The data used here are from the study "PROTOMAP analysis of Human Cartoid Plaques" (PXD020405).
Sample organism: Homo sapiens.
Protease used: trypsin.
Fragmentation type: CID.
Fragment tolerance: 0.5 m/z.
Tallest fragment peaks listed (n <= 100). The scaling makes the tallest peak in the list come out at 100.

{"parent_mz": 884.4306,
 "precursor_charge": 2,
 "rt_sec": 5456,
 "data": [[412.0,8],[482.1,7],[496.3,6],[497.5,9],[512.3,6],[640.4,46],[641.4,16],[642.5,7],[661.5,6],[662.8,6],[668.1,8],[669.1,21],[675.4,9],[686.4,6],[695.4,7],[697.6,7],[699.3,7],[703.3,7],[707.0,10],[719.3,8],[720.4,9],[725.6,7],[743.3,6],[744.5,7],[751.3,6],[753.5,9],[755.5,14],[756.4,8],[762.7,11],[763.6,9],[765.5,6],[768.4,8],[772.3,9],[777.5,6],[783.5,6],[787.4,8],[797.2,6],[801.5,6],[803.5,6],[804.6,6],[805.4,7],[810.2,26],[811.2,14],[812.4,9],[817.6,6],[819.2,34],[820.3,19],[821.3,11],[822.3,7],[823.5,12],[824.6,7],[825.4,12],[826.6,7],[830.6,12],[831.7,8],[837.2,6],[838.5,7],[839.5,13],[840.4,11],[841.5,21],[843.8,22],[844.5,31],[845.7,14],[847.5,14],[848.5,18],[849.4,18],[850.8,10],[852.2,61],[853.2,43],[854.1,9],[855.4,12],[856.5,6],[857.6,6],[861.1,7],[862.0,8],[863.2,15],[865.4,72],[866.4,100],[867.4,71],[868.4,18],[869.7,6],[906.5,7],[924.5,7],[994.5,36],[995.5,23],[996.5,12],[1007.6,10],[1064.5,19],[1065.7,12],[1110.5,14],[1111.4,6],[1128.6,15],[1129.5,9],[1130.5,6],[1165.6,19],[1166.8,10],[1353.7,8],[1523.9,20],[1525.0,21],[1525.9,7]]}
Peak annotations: 640.4 y5 | 787.4 y6 +M[+15.9949] | 844.5 y7 +G | 1007.6 y8 +Y | 1064.5 y9 +G | 1165.6 y10 +T | 1353.7 y12 +GM | 924.5 b10 | 1128.6 b12 +GM[+15.9949] | 819.2 b16++ | 686.4 b8-H2O | 743.3 b9-H2O | 906.5 b10-H2O | 1110.5 b12-H2O | 641.4 y5 isotope | 845.7 y7 isotope | 1065.7 y9 isotope | 1129.5 b12 isotope | 1166.8 y10 isotope
Interpretation: GASQAGMTGYGM[+15.9949]PR[+14.0157]QIL
Confidence: very likely
Modified residues: oxidation on M12 and methylation on R14
Calculated mass: 1766.8444 Da
Share of listed intensity explained: 20%
Protein match: Transgelin-2 (TAGLN2, P37802)
Protein positions: 183-199
Protein's organism: Homo sapiens
Residues the ladder does not order: G1-A5, G6-M7, P13-I16